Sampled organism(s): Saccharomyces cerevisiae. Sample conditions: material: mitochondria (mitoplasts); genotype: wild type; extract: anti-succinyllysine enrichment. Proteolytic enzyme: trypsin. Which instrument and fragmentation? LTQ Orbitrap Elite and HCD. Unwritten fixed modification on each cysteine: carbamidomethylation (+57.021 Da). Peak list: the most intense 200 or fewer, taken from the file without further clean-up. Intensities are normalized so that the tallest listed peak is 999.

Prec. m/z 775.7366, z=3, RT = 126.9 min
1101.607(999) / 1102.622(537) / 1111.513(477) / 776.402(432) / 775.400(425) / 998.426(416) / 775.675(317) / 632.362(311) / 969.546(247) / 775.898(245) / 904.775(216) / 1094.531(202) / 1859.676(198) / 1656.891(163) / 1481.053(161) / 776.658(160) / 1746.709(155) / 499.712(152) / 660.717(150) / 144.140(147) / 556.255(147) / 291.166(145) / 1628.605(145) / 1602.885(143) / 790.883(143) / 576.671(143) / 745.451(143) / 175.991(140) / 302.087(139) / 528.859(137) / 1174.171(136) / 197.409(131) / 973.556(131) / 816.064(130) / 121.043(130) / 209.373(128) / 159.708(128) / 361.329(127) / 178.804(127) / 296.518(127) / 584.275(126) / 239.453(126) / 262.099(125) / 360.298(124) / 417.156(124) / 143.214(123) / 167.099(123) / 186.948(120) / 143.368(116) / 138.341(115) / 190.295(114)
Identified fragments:
291.166: y3
632.362: y5
745.451: y6
973.556: y8
1101.607: y10
969.546: y18++
584.275: b6
998.426: b10
1111.513: b11
Top hit: ESGNPVNDANLLGAEVLIK[+100.0160]GSK
Estimated probability: 0.25
Other possibilities: ESGNPVNDANLLGAEVLIKGSK[+100.0160], probability 0.10